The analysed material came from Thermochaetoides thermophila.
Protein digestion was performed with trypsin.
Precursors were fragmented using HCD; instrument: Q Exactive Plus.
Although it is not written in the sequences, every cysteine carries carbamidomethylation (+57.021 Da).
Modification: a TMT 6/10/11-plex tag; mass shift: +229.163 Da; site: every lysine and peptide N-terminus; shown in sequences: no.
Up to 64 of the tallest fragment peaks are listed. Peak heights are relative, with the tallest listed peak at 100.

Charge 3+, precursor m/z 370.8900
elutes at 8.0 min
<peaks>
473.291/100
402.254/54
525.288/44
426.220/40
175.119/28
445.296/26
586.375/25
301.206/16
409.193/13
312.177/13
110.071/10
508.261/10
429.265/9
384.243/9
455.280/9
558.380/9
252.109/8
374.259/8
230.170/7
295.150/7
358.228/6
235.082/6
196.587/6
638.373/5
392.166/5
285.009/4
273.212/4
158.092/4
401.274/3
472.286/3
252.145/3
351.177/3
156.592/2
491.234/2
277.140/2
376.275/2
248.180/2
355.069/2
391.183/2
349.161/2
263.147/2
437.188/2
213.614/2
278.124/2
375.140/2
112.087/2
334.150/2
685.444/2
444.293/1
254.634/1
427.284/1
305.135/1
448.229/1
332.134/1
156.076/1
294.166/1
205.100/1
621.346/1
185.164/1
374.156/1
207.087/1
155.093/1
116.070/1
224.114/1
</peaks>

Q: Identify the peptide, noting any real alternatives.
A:
1. ATAIVNHR, 99%

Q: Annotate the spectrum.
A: 175.119 (y1), 312.177 (y2), 156.592 (y2 2+), 426.220 (y3), 213.614 (y3 2+), 525.288 (y4), 263.147 (y4 2+), 638.373 (y5), 301.206 (b1), 402.254 (b2), 473.291 (b3), 586.375 (b4), 685.444 (b5), 158.092 (y1-NH3), 294.166 (y2-H2O), 295.150 (y2-NH3), 409.193 (y3-NH3), 205.100 (y3-NH3 2+), 508.261 (y4-NH3), 254.634 (y4-NH3 2+), 621.346 (y5-NH3), 384.243 (b2-H2O), 455.280 (b3-H2O), 273.212 (a1), 374.259 (a2), 445.296 (a3), 558.380 (a4), 224.114 (internal NH-CO), 252.109 (internal NH), 351.177 (internal VNH), 110.071 (H immonium), 112.087 (R-NH3 immonium), 230.170 (whole tag)

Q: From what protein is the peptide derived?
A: Peptidase M20 dimerisation domain-containing protein (CTHT_0031810, G0S4V5, Chaetomium thermophilum), residues 429 to 436.

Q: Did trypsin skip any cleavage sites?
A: The peptide contains none.

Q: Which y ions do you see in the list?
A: y1, y2, y3, y4 and y5.

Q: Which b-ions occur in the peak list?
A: b1, b2, b3, b4 and b5.